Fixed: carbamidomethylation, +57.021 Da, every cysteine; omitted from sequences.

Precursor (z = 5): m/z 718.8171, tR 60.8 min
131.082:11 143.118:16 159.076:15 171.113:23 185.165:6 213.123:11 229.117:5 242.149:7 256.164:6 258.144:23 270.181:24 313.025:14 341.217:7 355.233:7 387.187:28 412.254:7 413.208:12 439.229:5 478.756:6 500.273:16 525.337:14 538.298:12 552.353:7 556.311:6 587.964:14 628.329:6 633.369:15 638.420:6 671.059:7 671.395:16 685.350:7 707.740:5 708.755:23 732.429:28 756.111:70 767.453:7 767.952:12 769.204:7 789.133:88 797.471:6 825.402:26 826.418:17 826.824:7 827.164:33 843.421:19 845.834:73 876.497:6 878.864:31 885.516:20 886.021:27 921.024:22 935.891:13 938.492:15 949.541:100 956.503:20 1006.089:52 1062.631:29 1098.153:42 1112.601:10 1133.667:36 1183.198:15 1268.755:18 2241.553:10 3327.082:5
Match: SAVELGAGTGLVGIVAALLGAHVTITDRKVALEFLK, almost certain
Theoretical neutral mass: 3589.0607 Da; Error: -3.2 ppm; Matched intensity: 82%; Backbone bonds with an ion: 20 of 35; From protein: Protein N-lysine methyltransferase METTL21A (METTL21A, Q8WXB1); Taxon: Homo sapiens
Peak labels: 949.541 [y(17)++], 789.133 [y(22)+++], 845.834 [y(24)+++], 756.111 [y(21)+++], 1006.089 [y(18)++], 1098.153 [y(20)++], 1133.667 [y(21)++], 878.864 [y(25)+++], 1062.631 [y(19)++], 732.429 [y(20)+++], 387.187 [b(4)], 886.021 [y(15)++ M+1], 825.402 [b(10)-H2O], 270.181 [internal GLV], 258.144 [b(3)], 171.113 [internal AV], 708.755 [y(19)+++], 921.024 [y(16)++], 956.503 [b(11)], 885.516 [y(15)++], 843.421 [b(10)], 671.395 [y(18)+++ M+1], 500.273 [b(5)], 143.118 [internal AV-CO], 159.076 [b(2)], 1183.198 [y(22)++], 633.369 [y(17)+++], 938.492 [b(11)-H2O], 767.952 [y(13)++ M+1], 131.082 [a(2)], 1112.601 [b(13)], 671.059 [y(18)+++], 341.217 [internal GIVA], 826.824 [y(23)+++], 242.149 [internal LGA], 552.353 [y(9)++], 767.453 [y(13)++], 685.350 [b(8)], 355.233 [internal IVAA], 876.497 [y(15)-H2O++], 256.164 [internal AAL], 628.329 [b(7)], 229.117 [internal VE]

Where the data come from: The biological source of the sample is Homo sapiens. Digested with trypsin. Peptides were fragmented with HCD.